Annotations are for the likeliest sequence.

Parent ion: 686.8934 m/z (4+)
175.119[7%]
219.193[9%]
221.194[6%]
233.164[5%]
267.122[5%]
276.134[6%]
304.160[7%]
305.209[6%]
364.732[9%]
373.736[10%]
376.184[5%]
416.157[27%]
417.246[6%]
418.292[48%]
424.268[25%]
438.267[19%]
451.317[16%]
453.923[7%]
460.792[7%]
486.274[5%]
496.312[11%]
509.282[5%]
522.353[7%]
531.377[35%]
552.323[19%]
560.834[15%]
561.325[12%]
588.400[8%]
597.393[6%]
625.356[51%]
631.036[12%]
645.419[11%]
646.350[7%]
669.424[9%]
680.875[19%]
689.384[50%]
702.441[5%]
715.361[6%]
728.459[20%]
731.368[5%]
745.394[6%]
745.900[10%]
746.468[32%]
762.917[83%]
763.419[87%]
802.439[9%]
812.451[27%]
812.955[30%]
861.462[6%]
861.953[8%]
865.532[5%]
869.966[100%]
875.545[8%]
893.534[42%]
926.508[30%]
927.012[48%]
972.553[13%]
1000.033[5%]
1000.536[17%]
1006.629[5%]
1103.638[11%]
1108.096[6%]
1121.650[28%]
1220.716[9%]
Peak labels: y1 +R at 175.119, y2 +E at 304.160, y3 +I at 417.246, y5++ +AK(itraq8) at 460.792, y6++ +A at 496.312, y7++ +E at 560.834, y8++ +E at 625.356, y9++ +Q at 689.384, y10++ +F at 762.917, y11++ +V at 812.451, y12++ +D at 869.966, y13++ +I at 926.508, y14++ +F at 1000.033, b1 +(itraq8)-I at 418.292, b2 +I at 531.377, b3 +G at 588.400, b4 +G at 645.419, b5 +T at 746.468, b6 +F at 893.534, b7 +I at 1006.629, b8 +D at 1121.650, b9 +V at 1220.716, y7-NH3++ at 552.323, y9-NH3++ at 680.875, y12-NH3++ at 861.462, b5-H2O at 728.459, b8-H2O at 1103.638, int. FQ at 276.134, int. FID at 376.184, whole tag at 305.209, y10++ 13C at 763.419, y11++ 13C at 812.955, y13++ 13C at 927.012
Proposed sequence: (itraq8)-IIGGTFIDVFQEEAAK(itraq8)IER (confidence 99%)
Monoisotopic mass: 2743.5370 Da
Explained intensity: 75%
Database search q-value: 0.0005
Observed mass: 2743.544 Da

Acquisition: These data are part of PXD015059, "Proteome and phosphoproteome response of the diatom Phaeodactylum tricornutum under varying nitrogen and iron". Sample origin: Phaeodactylum tricornutum. Experimental condition: material: cells. Cleavage enzyme: trypsin. Acquisition instrument: LTQ Orbitrap Velos.